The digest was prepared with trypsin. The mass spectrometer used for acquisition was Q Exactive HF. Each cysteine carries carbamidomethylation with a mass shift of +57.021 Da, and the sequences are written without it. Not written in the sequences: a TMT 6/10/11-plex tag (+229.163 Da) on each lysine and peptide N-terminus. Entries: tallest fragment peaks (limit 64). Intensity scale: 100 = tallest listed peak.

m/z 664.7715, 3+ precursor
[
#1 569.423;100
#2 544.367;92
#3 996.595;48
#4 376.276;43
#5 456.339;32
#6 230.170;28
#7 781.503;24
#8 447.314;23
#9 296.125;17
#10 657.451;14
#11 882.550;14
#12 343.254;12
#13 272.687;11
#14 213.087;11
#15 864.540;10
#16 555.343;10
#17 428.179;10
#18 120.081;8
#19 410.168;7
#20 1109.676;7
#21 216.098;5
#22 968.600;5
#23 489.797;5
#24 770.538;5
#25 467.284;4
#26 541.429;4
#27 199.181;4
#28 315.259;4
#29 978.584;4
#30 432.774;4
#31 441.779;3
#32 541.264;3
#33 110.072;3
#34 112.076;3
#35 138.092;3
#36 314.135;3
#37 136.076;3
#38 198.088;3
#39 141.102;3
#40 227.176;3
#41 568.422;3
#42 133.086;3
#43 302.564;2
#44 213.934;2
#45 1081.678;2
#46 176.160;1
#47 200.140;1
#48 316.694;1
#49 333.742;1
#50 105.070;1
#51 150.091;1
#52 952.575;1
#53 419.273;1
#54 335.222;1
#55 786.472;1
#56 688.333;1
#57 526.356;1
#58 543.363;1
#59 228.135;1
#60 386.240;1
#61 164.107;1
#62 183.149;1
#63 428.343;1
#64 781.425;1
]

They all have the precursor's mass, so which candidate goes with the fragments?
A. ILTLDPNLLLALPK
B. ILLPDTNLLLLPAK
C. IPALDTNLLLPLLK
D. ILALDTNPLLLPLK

Option B: ILLPDTNLLLLPAK.

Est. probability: 99%
Labelled peaks:
ion	m/z
y1	376.276
y2	447.314
y3	544.367
y3++	272.687
y4	657.451
y5	770.538
b1	343.254
b2	456.339
b3	569.423
b5	781.503
b6	882.550
b7	996.595
b8	1109.676
y3-H2O	526.356
b6-H2O	864.540
b7-H2O	978.584
a1	315.259
a2	428.343
a3	541.429
a7	968.600
a8	1081.678
int TN-H2O	198.088
int LL-CO	199.181
int NL-CO	200.140
int PD	213.087
int TN	216.098
int LL	227.176
int NL	228.135
int PDT-H2O	296.125
int PDT	314.135
int PDTN	428.179
int PDTNL	541.264
whole tag	230.170